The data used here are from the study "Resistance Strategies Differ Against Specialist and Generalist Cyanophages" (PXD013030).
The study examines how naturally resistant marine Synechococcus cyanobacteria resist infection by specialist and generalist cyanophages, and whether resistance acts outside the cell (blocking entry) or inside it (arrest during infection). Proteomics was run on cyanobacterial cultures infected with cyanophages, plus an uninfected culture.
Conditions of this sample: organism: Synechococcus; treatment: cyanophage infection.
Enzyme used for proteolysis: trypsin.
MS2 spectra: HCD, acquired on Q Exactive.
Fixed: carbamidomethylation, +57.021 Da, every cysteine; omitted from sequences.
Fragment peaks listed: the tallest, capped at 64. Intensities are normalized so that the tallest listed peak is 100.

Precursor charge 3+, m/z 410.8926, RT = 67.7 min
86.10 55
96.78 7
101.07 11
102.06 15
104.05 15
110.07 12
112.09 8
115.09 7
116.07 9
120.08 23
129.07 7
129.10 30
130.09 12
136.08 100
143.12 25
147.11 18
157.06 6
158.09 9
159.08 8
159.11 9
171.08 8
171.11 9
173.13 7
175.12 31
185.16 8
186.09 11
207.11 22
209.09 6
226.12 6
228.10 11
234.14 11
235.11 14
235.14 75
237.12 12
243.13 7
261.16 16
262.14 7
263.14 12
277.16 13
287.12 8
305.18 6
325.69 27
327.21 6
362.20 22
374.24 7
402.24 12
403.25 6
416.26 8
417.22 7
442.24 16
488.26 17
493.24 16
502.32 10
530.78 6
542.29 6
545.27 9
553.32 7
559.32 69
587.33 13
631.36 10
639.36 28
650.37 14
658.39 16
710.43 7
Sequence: AVRPTNVMGASK - 99%
Modified residues: none
Calculated monoisotopic mass: 1229.6550 Da
Error: +0.8 ppm
Bond coverage: 8 of 11
Measured neutral mass: 1229.656 Da
Order not shown by the fragments: A1-V2, P4-N6
Fragment annotation: y(1) = 147.11, y(2) = 234.14, y(3) = 305.18, y(4) = 362.20, y(5) = 493.24, y(10)++ = 530.78, b(2) = 171.11, b(3) = 327.21, b(6) = 639.36, y(1)-H2O = 129.10, y(1)-NH3 = 130.09, a(2) = 143.12, imm(M) = 104.05, imm(R-NH3) = 112.09